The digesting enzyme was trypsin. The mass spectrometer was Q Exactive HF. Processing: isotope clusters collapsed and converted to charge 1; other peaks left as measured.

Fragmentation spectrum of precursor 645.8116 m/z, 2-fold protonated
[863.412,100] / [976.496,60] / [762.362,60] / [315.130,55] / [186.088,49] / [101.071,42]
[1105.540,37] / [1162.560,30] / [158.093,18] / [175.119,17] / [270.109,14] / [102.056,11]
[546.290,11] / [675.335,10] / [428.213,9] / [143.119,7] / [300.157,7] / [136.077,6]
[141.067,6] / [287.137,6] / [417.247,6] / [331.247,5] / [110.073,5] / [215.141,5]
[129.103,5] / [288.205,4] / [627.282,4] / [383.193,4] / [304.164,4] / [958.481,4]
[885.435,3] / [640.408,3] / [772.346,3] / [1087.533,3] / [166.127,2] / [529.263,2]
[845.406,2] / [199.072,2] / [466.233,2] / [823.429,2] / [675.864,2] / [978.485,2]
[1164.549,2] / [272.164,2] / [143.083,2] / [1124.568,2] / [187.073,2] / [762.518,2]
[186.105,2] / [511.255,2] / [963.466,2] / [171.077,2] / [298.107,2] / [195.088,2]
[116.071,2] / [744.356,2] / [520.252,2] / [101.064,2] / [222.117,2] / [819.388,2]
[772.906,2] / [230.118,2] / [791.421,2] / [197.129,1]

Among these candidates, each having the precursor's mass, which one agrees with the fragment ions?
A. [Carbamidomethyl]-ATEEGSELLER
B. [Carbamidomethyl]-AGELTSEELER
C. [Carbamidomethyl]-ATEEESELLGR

Option B. Tally of matched b and y ions: 5 for A, 14 for B and 3 for C.

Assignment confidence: fairly high
Peak identities: 863.412 [y7]; 976.496 [y8]; 762.362 [y6]; 315.130 [b3]; 186.088 [b2]; 101.071 [a1]; 1105.540 [y9]; 1162.560 [y10]; 158.093 [a2]; 175.119 [y1]; 102.056 [imm. E]; 546.290 [y4]; 675.335 [y5]; 428.213 [b4]; 300.157 [GEL internal]; 287.137 [a3]; 417.247 [y3]; 215.141 [LT internal]; 304.164 [y2]; 958.481 [y8-H2O]; 1087.533 [y9-H2O]; 529.263 [b5]; 845.406 [y7-H2O]; 187.073 [GE internal]; 511.255 [b5-H2O]; 744.356 [y6-H2O]; 197.129 [LT-H2O internal]